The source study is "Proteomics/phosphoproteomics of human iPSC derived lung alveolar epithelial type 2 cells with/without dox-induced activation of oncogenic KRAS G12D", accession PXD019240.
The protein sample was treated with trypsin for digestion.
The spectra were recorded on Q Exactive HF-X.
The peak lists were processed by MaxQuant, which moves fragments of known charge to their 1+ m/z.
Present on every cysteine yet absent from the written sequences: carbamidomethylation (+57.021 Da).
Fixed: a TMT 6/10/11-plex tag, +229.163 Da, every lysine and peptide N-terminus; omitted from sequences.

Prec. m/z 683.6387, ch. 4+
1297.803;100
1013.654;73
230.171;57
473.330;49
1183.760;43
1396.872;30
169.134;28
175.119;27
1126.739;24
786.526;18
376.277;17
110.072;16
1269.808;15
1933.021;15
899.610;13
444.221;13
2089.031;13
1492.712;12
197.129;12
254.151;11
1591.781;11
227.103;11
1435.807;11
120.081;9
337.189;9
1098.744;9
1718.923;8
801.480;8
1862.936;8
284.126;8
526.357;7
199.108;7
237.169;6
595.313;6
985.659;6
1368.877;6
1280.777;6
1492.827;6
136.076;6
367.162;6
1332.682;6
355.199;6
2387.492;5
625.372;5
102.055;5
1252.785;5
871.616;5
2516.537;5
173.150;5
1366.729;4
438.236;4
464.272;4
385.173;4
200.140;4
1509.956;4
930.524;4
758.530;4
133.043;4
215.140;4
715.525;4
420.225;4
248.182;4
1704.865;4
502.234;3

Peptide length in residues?
19 residues long.

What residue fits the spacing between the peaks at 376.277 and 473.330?
Observed 97.053, residue mass 97.053, matched to proline (P).

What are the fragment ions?
y1 376.277, y2 473.330, y2 2+ 237.169, b2 464.272, b3 595.313, b7 2+ 625.372, b9 1435.807, b10 1492.827, b12 1718.923, b14 1933.021, imm E 102.055, imm F 120.081, intact tag 230.171

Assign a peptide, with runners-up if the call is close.
FSMPSLKGEGPEVDVNLPK 0.99

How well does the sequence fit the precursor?
The expected m/z is 683.6381, making the error +0.8 ppm.

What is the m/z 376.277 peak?
m/z 376.277 is identified as y1, representing the last residue (K), charge 1+.